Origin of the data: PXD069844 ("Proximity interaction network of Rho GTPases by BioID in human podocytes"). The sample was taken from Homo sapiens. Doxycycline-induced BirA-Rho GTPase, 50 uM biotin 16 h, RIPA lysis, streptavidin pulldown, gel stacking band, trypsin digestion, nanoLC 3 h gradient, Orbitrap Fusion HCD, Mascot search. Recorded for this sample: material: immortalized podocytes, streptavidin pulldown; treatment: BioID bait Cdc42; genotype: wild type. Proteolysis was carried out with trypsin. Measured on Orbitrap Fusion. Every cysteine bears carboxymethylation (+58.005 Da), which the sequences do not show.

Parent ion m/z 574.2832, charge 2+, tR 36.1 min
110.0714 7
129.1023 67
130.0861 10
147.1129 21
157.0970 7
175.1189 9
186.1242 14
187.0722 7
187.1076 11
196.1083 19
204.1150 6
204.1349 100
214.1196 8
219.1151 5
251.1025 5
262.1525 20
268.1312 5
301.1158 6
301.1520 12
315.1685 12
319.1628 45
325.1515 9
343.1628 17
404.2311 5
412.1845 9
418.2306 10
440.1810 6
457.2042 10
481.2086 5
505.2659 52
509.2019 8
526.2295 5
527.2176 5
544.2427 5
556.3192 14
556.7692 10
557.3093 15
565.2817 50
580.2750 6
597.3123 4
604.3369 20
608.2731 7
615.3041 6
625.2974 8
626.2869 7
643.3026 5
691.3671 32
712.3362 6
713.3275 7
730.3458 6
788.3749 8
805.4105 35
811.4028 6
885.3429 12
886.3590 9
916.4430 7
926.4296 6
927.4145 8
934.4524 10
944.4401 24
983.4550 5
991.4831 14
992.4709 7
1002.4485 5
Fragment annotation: 147.1129 (y(1)); 204.1349 (y(2)); 319.1628 (y(3)); 418.2306 (y(4)); 505.2659 (y(5)); 604.3369 (y(6)); 691.3671 (y(7)); 805.4105 (y(8)); 934.4524 (y(9)); 991.4831 (y(10)); 157.0970 (b(1)); 214.1196 (b(2)); 343.1628 (b(3)); 457.2042 (b(4)); 544.2427 (b(5)); 643.3026 (b(6)); 730.3458 (b(7)); 944.4401 (b(9)); 130.0861 (y(1)-17); 187.1076 (y(2)-17); 301.1520 (y(3)-18); 788.3749 (y(8)-17); 916.4430 (y(9)-18); 196.1083 (b(2)-18); 325.1515 (b(3)-18); 440.1810 (b(4)-17); 526.2295 (b(5)-18); 527.2176 (b(5)-17); 625.2974 (b(6)-18); 626.2869 (b(6)-17); 712.3362 (b(7)-18); 713.3275 (b(7)-17); 811.4028 (b(8)-18); 926.4296 (b(9)-18); 927.4145 (b(9)-17); 983.4550 (b(10)-18); 129.1023 (a(1)); 186.1242 (a(2)); 315.1685 (a(3)); 565.2817 (precursor-18^2+); 187.0722 (int. GE); 301.1158 (int. GEN)
Putative IDs:
1. [Formyl]-KGENSVSVDGK: 0.90
Calculated mass: 1146.5517 Da
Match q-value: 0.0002
From protein: AP-3 complex subunit delta-1 (AP3D1, O14617)
Observed mass: 1146.552 Da
Residues the ladder does not order: none